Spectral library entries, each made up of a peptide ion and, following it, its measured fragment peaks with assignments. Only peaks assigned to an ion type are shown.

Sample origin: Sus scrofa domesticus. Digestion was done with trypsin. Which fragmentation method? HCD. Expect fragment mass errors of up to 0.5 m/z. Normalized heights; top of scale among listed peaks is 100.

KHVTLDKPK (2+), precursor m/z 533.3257
129.12 ... 46 y1-H2O
226.17 ... 16 y2-H2O
244.14 ... 33 y2
249.19 ... 7 b2-NH3
266.20 ... 18 b2
347.20 ... 6 b3-H2O
365.31 ... 14 b3
372.23 ... 16 y3
460.44 ... 21 b8^2 or y8-H2O^2
469.49 ... 100 y8^2
600.37 ... 6 y5
694.41 ... 18 b6
695.35 ... 7 b6 iso1
701.37 ... 34 y6
702.34 ... 20 y6 iso1
800.50 ... 43 y7
801.46 ... 24 y7 iso1
822.52 ... 9 b7
937.59 ... 16 y8
Estimated confidence: near certain

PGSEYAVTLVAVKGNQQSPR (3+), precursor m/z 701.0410
155.14 ... 37 b2
242.09 ... 25 b3
353.09 ... 15 b4-H2O
371.15 ... 32 b4
509.29 ... 15 b10^2
543.03 ... 24 y10^2
592.43 ... 24 y11^2
605.25 ... 18 b6
658.31 ... 22 b13^2
704.25 ... 29 b7
705.43 ... 15 b7 iso1
729.26 ... 18 y6
748.97 ... 17 y14^2
784.42 ... 24 y15^2
786.38 ... 100 y7
787.43 ... 65 y7 iso1
866.20 ... 48 y16^2
914.37 ... 60 y8
930.81 ... 19 y17^2
973.90 ... 26 y18^2
1002.73 ... 93 y19^2
1013.54 ... 31 y9
1014.54 ... 21 y9 iso1
1084.57 ... 40 y10
1085.56 ... 30 y10 iso1
1183.67 ... 27 y11
1184.61 ... 15 y11 iso1
Estimated confidence: near certain

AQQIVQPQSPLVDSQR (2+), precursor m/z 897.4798
175.02 ... 5 y1
183.14 ... 5 b2-NH3
200.19 ... 11 b2
311.13 ... 5 b3-NH3
328.08 ... 22 b3
390.19 ... 7 y3
413.35 ... 9 a4
424.16 ... 4 b4-NH3
441.22 ... 21 b4
442.14 ... 4 b4 iso1
505.22 ... 6 y4
512.40 ... 5 a5
523.34 ... 4 b5-NH3
540.40 ... 10 b5
651.44 ... 5 b6-NH3
814.39 ... 13 y7
865.39 ... 15 a8
901.40 ... 15 y8
1012.45 ... 4 y9-NH3
1029.57 ... 6 y9
1126.61 ... 100 y10
1127.54 ... 7 y10 iso1
1236.69 ... 8 y11-H2O
1237.64 ... 14 y11-NH3
1254.68 ... 23 y11
1255.82 ... 8 y11 iso1
1353.80 ... 21 y12
Estimated confidence: near certain

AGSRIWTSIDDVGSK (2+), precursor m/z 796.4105
129.17 ... 18 b2 or y1-H2O
147.09 ... 20 y1
159.14 ... 3 immonium W
216.21 ... 8 b3 or y2-H2O
234.18 ... 23 y2
273.14 ... 4 y3-H2O
291.16 ... 45 y3
355.16 ... 5 b4-NH3
372.24 ... 10 b4
390.25 ... 59 y4
391.10 ... 8 y4 iso1
468.34 ... 4 b5-NH3
485.25 ... 5 b5
505.26 ... 19 y5
620.27 ... 8 y6
621.21 ... 2 y6 iso1
671.26 ... 10 b6
732.33 ... 3 y13^2
772.42 ... 6 b7
773.37 ... 2 b7 iso1
787.58 ... 31 parent-H2O^2
820.34 ... 10 y8
841.40 ... 3 b8-H2O
859.49 ... 7 b8
860.53 ... 3 b8 iso1
921.49 ... 8 y9
944.48 ... 9 a9
972.47 ... 13 b9
973.48 ... 3 b9 iso1
1087.58 ... 28 b10
1088.55 ... 9 b10 iso1
1107.50 ... 8 y10
1184.55 ... 2 b11-H2O
1202.54 ... 100 b11
1220.67 ... 4 y11
1301.62 ... 22 b12
1302.65 ... 6 b12 iso1
1358.67 ... 15 b13
Estimated confidence: near certain